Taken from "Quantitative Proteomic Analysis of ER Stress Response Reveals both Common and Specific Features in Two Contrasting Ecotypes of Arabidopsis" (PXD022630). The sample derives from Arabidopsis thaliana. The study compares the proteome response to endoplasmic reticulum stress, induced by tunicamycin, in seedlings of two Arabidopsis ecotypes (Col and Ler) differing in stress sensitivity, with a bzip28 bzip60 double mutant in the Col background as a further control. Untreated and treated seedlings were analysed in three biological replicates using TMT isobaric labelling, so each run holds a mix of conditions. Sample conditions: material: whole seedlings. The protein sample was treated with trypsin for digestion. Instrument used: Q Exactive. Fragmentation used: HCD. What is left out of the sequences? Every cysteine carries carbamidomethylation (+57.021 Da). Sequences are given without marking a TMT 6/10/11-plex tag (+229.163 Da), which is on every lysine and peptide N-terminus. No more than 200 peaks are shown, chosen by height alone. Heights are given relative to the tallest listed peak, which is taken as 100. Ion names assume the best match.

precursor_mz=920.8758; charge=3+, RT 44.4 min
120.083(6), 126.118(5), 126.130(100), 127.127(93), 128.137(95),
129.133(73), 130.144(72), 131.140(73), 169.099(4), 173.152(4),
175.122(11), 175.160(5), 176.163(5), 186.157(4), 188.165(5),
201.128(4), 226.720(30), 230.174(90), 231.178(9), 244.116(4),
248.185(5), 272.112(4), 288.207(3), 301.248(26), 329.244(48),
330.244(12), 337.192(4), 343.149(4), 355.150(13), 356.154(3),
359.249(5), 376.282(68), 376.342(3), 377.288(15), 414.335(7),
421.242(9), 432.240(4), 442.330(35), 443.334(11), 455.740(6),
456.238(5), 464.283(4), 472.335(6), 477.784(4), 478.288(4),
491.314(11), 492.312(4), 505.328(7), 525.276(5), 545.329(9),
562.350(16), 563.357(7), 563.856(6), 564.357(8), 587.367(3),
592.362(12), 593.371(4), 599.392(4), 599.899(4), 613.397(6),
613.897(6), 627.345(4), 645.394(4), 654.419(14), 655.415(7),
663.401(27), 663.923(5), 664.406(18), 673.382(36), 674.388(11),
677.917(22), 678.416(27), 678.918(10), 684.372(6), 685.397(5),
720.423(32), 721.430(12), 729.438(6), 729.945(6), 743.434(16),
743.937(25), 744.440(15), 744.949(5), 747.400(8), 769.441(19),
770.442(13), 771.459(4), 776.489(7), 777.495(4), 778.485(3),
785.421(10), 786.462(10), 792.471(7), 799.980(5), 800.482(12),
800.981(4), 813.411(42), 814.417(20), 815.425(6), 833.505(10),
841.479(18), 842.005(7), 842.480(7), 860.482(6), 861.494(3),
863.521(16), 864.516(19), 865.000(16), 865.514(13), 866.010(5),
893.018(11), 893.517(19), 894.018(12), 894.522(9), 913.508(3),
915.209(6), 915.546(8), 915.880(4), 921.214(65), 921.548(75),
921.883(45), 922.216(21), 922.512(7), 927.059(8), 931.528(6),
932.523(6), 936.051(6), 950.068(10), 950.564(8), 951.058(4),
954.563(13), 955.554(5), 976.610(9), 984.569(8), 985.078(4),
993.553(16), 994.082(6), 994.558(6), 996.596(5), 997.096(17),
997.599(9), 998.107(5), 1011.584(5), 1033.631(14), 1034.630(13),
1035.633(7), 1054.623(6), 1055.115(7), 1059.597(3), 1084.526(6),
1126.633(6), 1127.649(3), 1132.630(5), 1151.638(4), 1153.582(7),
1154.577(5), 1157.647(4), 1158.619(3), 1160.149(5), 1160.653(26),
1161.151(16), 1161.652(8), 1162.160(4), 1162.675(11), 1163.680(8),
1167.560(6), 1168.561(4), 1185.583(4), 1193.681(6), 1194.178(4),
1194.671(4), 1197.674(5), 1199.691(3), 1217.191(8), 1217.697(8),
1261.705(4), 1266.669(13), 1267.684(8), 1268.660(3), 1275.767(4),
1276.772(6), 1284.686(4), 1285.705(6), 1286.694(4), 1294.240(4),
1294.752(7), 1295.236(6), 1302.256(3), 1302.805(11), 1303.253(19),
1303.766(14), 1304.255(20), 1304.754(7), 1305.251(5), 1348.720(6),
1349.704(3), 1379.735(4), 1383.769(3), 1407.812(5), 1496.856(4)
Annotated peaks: 126.118 reporter | 126.130 reporter | 127.127 reporter | 128.137 reporter | 129.133 reporter | 130.144 reporter | 131.140 reporter | 230.174 intact tag | 231.178 intact tag iso1 | 301.248 a1+ | 329.244 b1+ | 330.244 b1+ iso1 | 359.249 y1-NH3+ | 376.282 y1+ | 377.288 y1+ iso1 | 414.335 a2+ | 442.330 b2+ | 443.334 b2+ iso1 | 491.314 y2+ | 492.312 y2+ iso1 | 545.329 y3-NH3+ | 562.350 y3+ | 563.357 y3+ iso1 | 613.397 b7++ | 613.897 b7++ iso1 | 645.394 y4-H2O+ | 654.419 b4+ | 655.415 b4+ iso1 | 663.401 y4+ | 664.406 y4+ iso1 | 677.917 b8++ | 678.416 b8++ iso1 | 678.918 b8++ iso2 | 743.434 b9++ | 743.937 b9++ iso1 | 744.440 b9++ iso2 | 744.949 b9++ iso3 | 769.441 b5+ | 770.442 b5+ iso1 | 771.459 b5+ iso2 | 776.489 y5+ | 777.495 y5+ iso1 | 799.980 b10++ | 863.521 y6+ | 864.516 b11++ | 893.018 b12++ | 893.517 b12++ iso1 | 894.018 b12++ iso2 | 894.522 b12++ iso3 | 913.508 int PDDKVE | 915.209 prec-NH3+++ | 915.546 prec-NH3+++ iso1 | 915.880 prec-NH3+++ iso2 | 976.610 y7+ | 984.569 b14-NH3++ | 985.078 b14-NH3++ iso1 | 996.596 y14++ | 1033.631 y8+ | 1034.630 y8+ iso1 | 1035.633 y8+ iso2 | 1151.638 y17-NH3++ | 1160.149 y17++ | 1162.675 y9+ | 1163.680 y9+ iso1 | 1275.767 y10+
Hits:
1. VLPDDKVEMIEGLSLTADK (almost certain, 99%)
Modified residues: only the fixed ones
Monoisotopic mass: 2759.5599 Da
Intensity explained: 52%
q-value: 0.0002
Neutral mass: 2759.606 Da